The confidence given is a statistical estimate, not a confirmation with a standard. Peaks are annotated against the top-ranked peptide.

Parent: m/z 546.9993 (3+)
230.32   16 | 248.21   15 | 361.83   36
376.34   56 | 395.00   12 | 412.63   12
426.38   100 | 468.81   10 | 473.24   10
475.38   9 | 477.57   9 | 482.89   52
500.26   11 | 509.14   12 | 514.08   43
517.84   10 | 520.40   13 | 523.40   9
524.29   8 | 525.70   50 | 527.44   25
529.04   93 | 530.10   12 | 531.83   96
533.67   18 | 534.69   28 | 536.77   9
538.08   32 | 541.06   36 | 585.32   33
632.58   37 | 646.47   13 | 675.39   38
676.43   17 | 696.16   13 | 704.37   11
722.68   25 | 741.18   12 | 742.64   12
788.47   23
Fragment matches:
376.34 y1 +K(tmt)
675.39 y3 +EK(ac)
788.47 y4 +L
395.00 y4++
585.32 b3 +(tmt)-EII
361.83 b4++ +H
426.38 b5++ +E
482.89 b6++ +L
632.58 b8++ +EK(ac)
704.37 b4-H2O
541.06 precursor-H2O+++
676.43 y3 M+1
Top candidate: (tmt)-EIIHELEK(ac)K(tmt), probable
Chemical formula: C69[13C]8H129N15[15N]2O21; Mass error: +0.2 ppm; Bonds covered: 5 of 8; Protein: BAR/IMD domain-containing adapter protein 2-like 1 (BAIAP2L1, Q9UHR4); Location: 99-107; Species: Homo sapiens

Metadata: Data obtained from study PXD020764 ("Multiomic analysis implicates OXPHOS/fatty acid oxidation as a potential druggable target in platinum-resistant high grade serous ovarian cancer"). Biological source: Homo sapiens. Cell lysates digested, acetyl-lysine peptides enriched with an antibody, TMT-10plex labelled with a pooled bridge channel, analysed by LC-MS/MS on an Orbitrap Fusion. Conditions of this sample: material: cells; health: high grade serous ovarian cancer; extract: acetyl-lysine peptide enrichment (acetylome); multiplexed conditions: cell line pairs (platinum-sensitive and resistant), carboplatin 8 h, 24 h or vehicle, plus bridge channel. The sample was digested using trypsin. Fragmentation: CID; instrument: Orbitrap Fusion. Expect fragment mass errors of up to 0.5 m/z.